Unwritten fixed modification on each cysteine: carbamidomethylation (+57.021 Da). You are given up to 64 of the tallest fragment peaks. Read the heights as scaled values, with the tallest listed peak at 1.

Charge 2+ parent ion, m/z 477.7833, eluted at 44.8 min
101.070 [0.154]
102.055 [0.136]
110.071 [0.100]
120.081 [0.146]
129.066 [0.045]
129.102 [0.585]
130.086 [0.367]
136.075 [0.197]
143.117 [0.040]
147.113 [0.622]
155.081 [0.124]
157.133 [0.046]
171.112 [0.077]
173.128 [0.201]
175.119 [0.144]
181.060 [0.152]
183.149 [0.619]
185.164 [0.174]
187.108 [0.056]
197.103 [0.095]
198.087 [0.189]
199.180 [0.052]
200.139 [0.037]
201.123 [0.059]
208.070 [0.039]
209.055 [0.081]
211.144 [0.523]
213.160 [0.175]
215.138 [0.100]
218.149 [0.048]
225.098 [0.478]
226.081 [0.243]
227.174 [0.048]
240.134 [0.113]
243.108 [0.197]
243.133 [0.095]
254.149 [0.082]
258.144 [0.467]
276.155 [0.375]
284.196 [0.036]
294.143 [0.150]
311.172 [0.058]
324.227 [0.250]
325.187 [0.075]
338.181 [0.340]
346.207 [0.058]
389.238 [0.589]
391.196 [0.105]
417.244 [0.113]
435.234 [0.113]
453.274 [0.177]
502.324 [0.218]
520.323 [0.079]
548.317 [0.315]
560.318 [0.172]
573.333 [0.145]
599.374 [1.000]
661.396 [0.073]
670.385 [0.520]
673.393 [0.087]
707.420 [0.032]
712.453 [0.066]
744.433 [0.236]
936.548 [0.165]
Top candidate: QNLPILEK (prob. 0.99)
Modified residues: none | Formula: C43H75N11O13 | Intensity explained: 64% | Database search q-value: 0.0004
Peak annotations: a1+ (101.070), Imm-E (102.055), y1-H2O+ (129.102), y1-NH3+ (130.086), y1+ (147.113), int. LP-CO (183.149), int. IL-CO (199.180), int. LP (211.144), int. LE-CO (215.138), b2-H2O+ (225.098), b2-NH3+ (226.081), int. IL (227.174), b2+ (243.108), int. LE (243.133), y2-H2O+ (258.144), y2+ (276.155), int. LPI (324.227), int. NLP (325.187), b3-H2O+ (338.181), y3+ (389.238), b4-H2O+ (435.234), y4+ (502.324), b5-H2O+ (548.317), y5+ (599.374), b6-H2O+ (661.396), y6+ (712.453)
Another precursor seems to contribute: LGIPGVAGAAK [z=2] - b2+ (171.112), y2+ (218.149), b3+ (284.196), y4+ (346.207), y5+ (417.244), y7+ (573.333), y8+ (670.385)

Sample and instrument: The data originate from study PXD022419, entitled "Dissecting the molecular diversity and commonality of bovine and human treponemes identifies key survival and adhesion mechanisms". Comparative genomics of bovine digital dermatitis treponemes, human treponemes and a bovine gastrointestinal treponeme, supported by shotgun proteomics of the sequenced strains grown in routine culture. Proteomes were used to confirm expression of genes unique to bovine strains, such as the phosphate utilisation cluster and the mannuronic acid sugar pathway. Sample conditions: material: cell pellet. Digestion of the proteins employed trypsin. The peptides were measured on Q Exactive.